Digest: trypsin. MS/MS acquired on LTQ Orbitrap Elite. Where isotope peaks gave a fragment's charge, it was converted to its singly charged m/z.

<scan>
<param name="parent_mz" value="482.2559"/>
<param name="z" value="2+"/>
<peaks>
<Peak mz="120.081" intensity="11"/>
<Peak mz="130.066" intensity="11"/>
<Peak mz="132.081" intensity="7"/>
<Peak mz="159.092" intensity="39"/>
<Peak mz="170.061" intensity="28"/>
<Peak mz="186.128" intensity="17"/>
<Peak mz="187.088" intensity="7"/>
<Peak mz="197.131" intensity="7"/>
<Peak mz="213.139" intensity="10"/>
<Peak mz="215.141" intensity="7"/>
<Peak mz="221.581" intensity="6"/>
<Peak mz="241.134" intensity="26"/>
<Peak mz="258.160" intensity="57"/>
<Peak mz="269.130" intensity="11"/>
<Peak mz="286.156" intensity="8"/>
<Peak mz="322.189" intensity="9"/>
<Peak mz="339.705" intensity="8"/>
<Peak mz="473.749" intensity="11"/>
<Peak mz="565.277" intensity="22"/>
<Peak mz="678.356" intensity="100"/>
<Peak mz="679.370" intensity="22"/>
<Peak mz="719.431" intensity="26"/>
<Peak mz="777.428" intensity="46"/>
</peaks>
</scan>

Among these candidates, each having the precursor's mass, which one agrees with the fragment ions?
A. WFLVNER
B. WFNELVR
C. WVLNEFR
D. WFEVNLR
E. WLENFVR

C: WVLNEFR.

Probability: 0.98
Fragment ions: 322.189 [y2]; 565.277 [y4]; 678.356 [y5]; 777.428 [y6]; 286.156 [b2]; 258.160 [a2]; 473.749 [p-NH3(2+)]; 120.081 [imm(F)]; 159.092 [imm(W)]